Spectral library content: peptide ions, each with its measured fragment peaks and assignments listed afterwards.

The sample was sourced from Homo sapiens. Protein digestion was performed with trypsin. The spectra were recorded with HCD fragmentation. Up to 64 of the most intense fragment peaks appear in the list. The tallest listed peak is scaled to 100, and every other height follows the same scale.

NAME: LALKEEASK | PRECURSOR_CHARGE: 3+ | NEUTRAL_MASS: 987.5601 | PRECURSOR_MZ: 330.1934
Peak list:
- 101.11   2% K immonium
- 102.06   2% E immonium
- 129.10   100% y(1)-H2O
- 130.09   12% y(1)-NH3
- 143.12   1%
- 147.11   15% y(1)
- 153.10   1%
- 155.12   1%
- 157.13   68% a(2)
- 170.06   1%
- 171.11   2%
- 175.12   4%
- 176.99   1%
- 185.13   16% b(2)
- 195.11   1%
- 197.16   1%
- 198.12   1%
- 199.11   2%
- 199.18   1%
- 213.12   1%
- 216.13   7% y(2)-H2O
- 225.16   1%
- 234.14   13% y(2)
- 240.13   3% internal-KE-H2O
- 241.08   1% internal-EE-H2O
- 242.19   5% internal-LK
- 258.14   2% internal-KE
- 259.09   2% internal-EE
- 287.17   1% y(3)-H2O
- 304.16   2%
- 305.18   12% y(3)
- 312.12   2%
- 337.67   12% y(6)-NH3^2
- 345.18   1%
- 346.18   18% y(6)^2
- 371.23   1% internal-LKE
- 387.19   2% internal-KEE
- 393.72   1% y(7)-H2O^2
- 395.21   1%
- 399.15   1%
- 402.73   19% y(7)^2
- 416.21   5% y(4)-H2O
- 417.16   1% internal-EEAS
- 417.24   3%
- 420.73   1%
- 424.25   1%
- 429.24   2% y(8)-H2O^2
- 434.22   10% y(4)
- 438.24   22% y(8)^2
- 438.72   1%
- 442.27   2% internal-ALKE
- 458.22   3% internal-KEEA
- 527.24   3%
- 532.27   3%
- 545.26   12% y(5)-H2O
- 563.27   39% y(5)
- 571.31   2%
- 642.34   1%
- 658.34   1%
- 661.31   7%
- 673.35   5% y(6)-H2O
- 674.34   2%
- 691.36   42% y(6)
- 804.44   2% y(7)
//
How sure: confident, 99%

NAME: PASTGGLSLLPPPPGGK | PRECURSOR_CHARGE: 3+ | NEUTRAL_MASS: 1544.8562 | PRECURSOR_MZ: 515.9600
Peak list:
- 120.08   4%
- 126.06   4%
- 129.10   6% y(1)-H2O
- 130.09   1% y(1)-NH3
- 136.08   3%
- 141.10   1% a(2)
- 147.11   1% y(1)
- 167.12   1% internal-PP-CO
- 169.10   2% b(2)
- 173.13   2% internal-LS-CO
- 175.12   3%
- 195.11   4% internal-PP
- 201.12   10% internal-LS
- 228.13   3% y(5)^2
- 256.13   2% b(3)
- 261.15   1% y(3)
- 276.66   8% y(6)^2
- 312.18   4%
- 313.17   3%
- 325.19   36% y(7)^2
- 327.17   22%
- 336.17   5%
- 339.17   2% b(4)-H2O
- 342.13   4%
- 351.20   3%
- 357.18   1% b(4)
- 358.21   11% y(4)
- 370.12   1%
- 383.71   3%
- 416.21   3%
- 424.22   3%
- 434.24   1%
- 435.20   1%
- 437.25   6%
- 453.21   3% b(6)-H2O
- 455.26   47% y(5)
- 471.22   4% b(6)
- 503.26   2% internal-PPPPGG
- 521.27   9%
- 523.21   3%
- 532.27   4%
- 534.30   4%
- 540.24   3%
- 552.31   41% y(6)
- 556.31   5% a(7)
- 566.29   4% b(7)-H2O
- 578.29   1%
- 584.31   6% b(7)
- 617.30   4%
- 631.35   3%
- 635.31   9%
- 643.34   2% a(8)
- 649.37   100% y(7)
- 653.33   34% b(8)-H2O
- 671.34   17% b(8)
- 702.30   2%
- 738.41   3%
- 748.40   5%
- 756.43   3% a(9)
- 762.45   2% y(8)
- 766.41   12% b(9)-H2O
- 784.42   11% b(9)
- 789.33   3%
- 879.49   2% b(10)-H2O
//
How sure: confident, 99%

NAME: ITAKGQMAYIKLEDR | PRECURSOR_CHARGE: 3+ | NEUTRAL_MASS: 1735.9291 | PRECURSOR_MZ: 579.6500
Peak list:
- 129.10   90%
- 136.08   40% Y immonium
- 142.12   14%
- 145.10   5%
- 175.12   44% y(1)
- 186.09   11% internal-GQ
- 187.14   29% a(2)
- 197.13   24% b(2)-H2O
- 200.14   18% internal-AK
- 215.14   21% b(2)
- 242.19   5% internal-IK
- 268.17   12% b(3)-H2O
- 290.15   31% y(2)
- 317.13   8% internal-GQM
- 322.17   8% y(5)-NH3^2
- 330.69   15% y(5)^2
- 351.70   5%
- 357.07   5%
- 387.23   12% y(6)^2
- 388.16   7% internal-GQMA
- 401.22   5% b(8)^2
- 419.19   23% y(3)
- 468.76   10% y(7)^2
- 484.59   21% y(12)^3
- 486.26   4% internal-KLED
- 504.28   9% y(8)^2
- 508.27   20% y(13)^3
- 516.26   8%
- 532.27   75% y(4)
- 535.95   4%
- 541.96   49% y(14)^3
- 545.28   7%
- 569.80   9% y(9)^2
- 573.65   11% p-H2O^3
- 587.29   5%
- 599.35   10% b(6)
- 624.83   5% y(10)-H2O^2
- 625.82   5%
- 643.34   4% y(5)-NH3
- 653.82   5% y(11)-NH3^2
- 660.37   100% y(5)
- 662.34   69% y(11)^2
- 679.32   7%
- 688.34   9%
- 697.40   6%
- 698.41   9%
- 726.39   45% y(12)^2
- 730.39   10% b(7)
- 750.36   6%
- 753.39   6% y(13)-NH3^2
- 761.90   56% y(13)^2
- 773.45   51% y(6)
- 792.41   5%
- 801.43   28% b(8)
- 812.43   33% y(14)^2
- 851.41   6%
- 863.44   6%
- 936.51   44% y(7)
- 946.49   5% b(9)-H2O
- 964.49   25% b(9)
- 1007.55   28% y(8)
- 1077.58   9% b(10)
- 1138.59   15% y(9)
- 1323.67   17% y(11)
//
How sure: confident, 99%

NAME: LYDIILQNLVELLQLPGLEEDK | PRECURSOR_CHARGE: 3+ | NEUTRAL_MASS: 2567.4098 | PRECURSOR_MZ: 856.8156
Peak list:
- 199.18   4% internal-II-CO
- 201.12   4% internal-DI-CO
- 215.14   4% internal-EL-CO
- 227.17   5% internal-II
- 229.12   4% internal-DI
- 242.15   9% internal-LQ
- 243.13   4% internal-EL
- 249.16   13% a(2)
- 262.14   4% y(2)
- 268.16   4% internal-LPG
- 277.15   8% b(2)
- 327.20   4% internal-NLV
- 342.20   6% internal-DII
- 355.23   4% internal-ILQ
- 356.19   4% internal-LQN
- 391.18   4% y(3)
- 392.18   24% b(3)
- 394.19   9% y(7)^2
- 397.21   6% internal-PGLE
- 455.28   4% internal-DIIL
- 477.27   8% a(4)
- 505.27   15% b(4)
- 520.22   6% y(4)
- 526.25   6%
- 565.34   3%
- 568.35   3%
- 584.30   3%
- 590.35   4% a(5)
- 593.35   4%
- 618.35   12% b(5)
- 633.31   4% y(5)
- 641.28   10% internal-PGLEED
- 659.28   4%
- 678.42   3%
- 680.36   4%
- 690.33   9% y(6)
- 696.44   4%
- 697.38   7%
- 731.43   5% b(6)
- 769.37   6% y(7)-H2O
- 787.38   100% y(7)
- 793.45   4%
- 810.47   7%
- 859.49   5% b(7)
- 868.51   5%
- 882.45   4%
- 900.46   27% y(8)
- 923.55   4%
- 973.54   10% b(8)
- 974.53   4%
- 996.55   5%
- 1010.52   5% y(9)-H2O
- 1011.50   16% y(9)-NH3
- 1028.53   12% y(9)
- 1063.58   4%
- 1086.62   14% b(9)
- 1125.61   5%
- 1141.61   10% y(10)
- 1185.68   4% b(10)
- 1201.64   3%
- 1254.69   4% y(11)
- 1314.72   12% b(11)
- 1383.72   7% y(12)
- 1482.80   4% y(13)
//
How sure: confident, 99%